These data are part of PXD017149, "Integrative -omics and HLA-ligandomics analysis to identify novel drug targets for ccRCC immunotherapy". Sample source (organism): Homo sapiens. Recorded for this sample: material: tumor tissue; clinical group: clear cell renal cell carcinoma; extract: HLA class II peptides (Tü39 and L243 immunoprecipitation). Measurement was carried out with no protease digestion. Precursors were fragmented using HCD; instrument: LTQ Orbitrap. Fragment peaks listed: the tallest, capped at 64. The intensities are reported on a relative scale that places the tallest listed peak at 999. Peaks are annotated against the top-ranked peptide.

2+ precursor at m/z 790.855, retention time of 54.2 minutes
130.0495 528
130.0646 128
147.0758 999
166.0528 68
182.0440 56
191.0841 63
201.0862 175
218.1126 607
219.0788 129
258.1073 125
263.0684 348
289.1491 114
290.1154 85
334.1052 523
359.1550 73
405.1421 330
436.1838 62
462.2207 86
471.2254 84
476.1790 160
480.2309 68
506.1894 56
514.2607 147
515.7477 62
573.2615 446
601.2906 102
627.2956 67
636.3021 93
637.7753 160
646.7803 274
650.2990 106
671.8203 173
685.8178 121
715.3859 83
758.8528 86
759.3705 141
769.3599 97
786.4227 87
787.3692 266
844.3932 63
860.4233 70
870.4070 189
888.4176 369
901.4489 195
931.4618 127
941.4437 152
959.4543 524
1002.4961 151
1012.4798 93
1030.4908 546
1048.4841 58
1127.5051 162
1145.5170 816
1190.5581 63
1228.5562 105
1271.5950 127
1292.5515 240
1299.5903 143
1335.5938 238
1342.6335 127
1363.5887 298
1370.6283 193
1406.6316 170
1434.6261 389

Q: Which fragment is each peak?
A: 147.08 = y1, 1145.52 = b10, 218.11 = y2, 1030.49 = b9, 130.05 = y1-NH3, 959.45 = b8, 334.11 = int. ADM[+15.9949], 573.26 = b10²⁺, 1434.63 = b13, 888.42 = b7, 263.07 = int. DM[+15.9949], 405.14 = int. AADM[+15.9949], 1363.59 = b12, 646.78 = b11²⁺, 787.37 = b6, 1292.55 = b11, 1335.59 = a12, 1370.63 = b13-CH4SO, 870.41 = b7-H2O, 201.09 = y2-NH3, 1406.63 = a13, 1127.51 = b10-H2O, 637.78 = b11-H2O²⁺, 941.44 = b8-H2O, 1002.50 = a9, 514.26 = b4, 1299.59 = b12-CH4SO, 759.37 = a6, 219.08 = int. M[+15.9949]A, 931.46 = a8, 258.11 = int. AAD, 289.15 = y3, 1228.56 = b11-CH4SO, 601.29 = b5, 769.36 = b6-H2O, 1012.48 = b9-H2O, 758.85 = parent-CH4SO²⁺, 290.12 = int. M[+15.9949]AA, 471.23 = b8-H2O²⁺, 359.16 = int. TAAD, 860.42 = a7, 480.23 = b8²⁺, 191.08 = int. M[+15.9949]A-CO, 436.18 = y4, 515.75 = b9²⁺

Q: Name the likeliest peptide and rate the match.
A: EDLRSWTAADM[+15.9949]AAQ
Confidence: 0.99

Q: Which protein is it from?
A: HLA class I histocompatibility antigen, A alpha chain (HLA-A, P04439), residues 152 to 165; the same sequence is also encoded elsewhere (other genes: 1).

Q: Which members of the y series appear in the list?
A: y1, y2, y3 and y4.

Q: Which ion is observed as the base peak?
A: Peak at m/z 147.0758, assigned y1: the last residue (Q), charge 1+.